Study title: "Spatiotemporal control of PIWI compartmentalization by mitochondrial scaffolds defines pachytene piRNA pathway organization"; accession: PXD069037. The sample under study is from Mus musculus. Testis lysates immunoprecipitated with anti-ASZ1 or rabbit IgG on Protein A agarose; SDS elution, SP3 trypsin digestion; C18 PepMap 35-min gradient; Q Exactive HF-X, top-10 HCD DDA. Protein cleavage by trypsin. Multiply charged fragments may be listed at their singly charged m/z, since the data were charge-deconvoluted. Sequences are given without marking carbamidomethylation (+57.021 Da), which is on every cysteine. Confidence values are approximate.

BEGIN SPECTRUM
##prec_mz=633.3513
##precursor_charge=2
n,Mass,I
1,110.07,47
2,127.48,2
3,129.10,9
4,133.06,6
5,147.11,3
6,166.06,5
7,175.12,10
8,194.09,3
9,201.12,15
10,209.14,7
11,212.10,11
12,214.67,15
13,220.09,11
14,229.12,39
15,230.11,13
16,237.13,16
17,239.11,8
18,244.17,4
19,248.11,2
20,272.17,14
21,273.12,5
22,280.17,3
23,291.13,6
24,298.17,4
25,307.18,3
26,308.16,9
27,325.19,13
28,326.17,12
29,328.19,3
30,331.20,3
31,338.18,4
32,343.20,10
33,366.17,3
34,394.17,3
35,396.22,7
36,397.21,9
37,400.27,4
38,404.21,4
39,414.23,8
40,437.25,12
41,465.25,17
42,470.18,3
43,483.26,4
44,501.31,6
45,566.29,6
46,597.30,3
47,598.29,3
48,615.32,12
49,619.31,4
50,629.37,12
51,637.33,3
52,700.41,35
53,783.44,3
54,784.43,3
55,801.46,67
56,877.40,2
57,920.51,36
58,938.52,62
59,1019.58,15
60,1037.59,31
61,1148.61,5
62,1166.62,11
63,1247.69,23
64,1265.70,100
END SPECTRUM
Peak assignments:
175.12,y1
272.17,y2
400.27,y3
501.31,y4
629.37,y5
700.41,y6
801.46,y7
938.52,y8
1037.59,y9
1166.62,y10
229.12,b2
328.19,b3
465.25,b4
566.29,b5
637.33,b6
783.44,y7-H2O
784.43,y7-NH3
920.51,y8-H2O
1019.58,y9-H2O
1148.61,y10-H2O
619.31,b6-H2O
201.12,a2
437.25,a4
1265.70,p
209.14,internal VH-CO
212.10,internal QT-H2O
230.11,internal QT
237.13,internal VH
239.11,internal HT
338.18,internal VHT
110.07,imm(H)
Putative peptide: VEVHTAQTKPR
Estimated confidence: secure, 99%
Monoisotopic mass: 1264.6888 Da | Matched intensity: 74% | Bond coverage: 10 of 10 | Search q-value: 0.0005 | Peptide ends: one end was not made by the enzyme